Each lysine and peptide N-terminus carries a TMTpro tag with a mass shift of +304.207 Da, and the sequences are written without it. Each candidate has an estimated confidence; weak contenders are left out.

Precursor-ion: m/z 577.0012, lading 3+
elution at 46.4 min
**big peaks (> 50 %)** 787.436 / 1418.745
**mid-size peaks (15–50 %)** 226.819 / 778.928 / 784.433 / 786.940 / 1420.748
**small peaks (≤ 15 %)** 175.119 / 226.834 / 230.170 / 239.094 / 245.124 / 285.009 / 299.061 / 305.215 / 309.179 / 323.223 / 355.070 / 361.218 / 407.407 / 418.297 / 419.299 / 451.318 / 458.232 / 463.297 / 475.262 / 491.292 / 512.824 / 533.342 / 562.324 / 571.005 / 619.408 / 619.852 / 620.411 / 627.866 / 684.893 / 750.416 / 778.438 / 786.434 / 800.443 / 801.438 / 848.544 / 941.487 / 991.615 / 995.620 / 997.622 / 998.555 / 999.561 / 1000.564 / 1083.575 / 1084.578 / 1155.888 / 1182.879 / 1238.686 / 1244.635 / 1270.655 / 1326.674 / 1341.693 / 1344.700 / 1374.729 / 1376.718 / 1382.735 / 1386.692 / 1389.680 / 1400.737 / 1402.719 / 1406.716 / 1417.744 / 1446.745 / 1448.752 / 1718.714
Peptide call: WTKETNVSR - highly likely
PTMs: only the fixed ones; Monoisotopic mass: 1727.9816 Da; Error: +0.1 ppm; Matched intensity: 12%; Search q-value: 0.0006; Observed mass: 1727.982 Da
Peak labels: 175.12 y(1), 361.22 y(3), 475.26 y(4), 1238.69 y(8), 619.85 y(8)²⁺, 491.29 b(1), 512.82 b(3)²⁺, 627.87 b(5)²⁺, 684.89 b(6)²⁺, 245.12 y(2)-NH3, 458.23 y(4)-NH3, 463.30 a(1), 571.01 prec-H2O³⁺, 305.22 tag ion

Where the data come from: The proteins underwent trypsin digestion. Measurements were performed with Orbitrap Fusion Lumos as the instrument.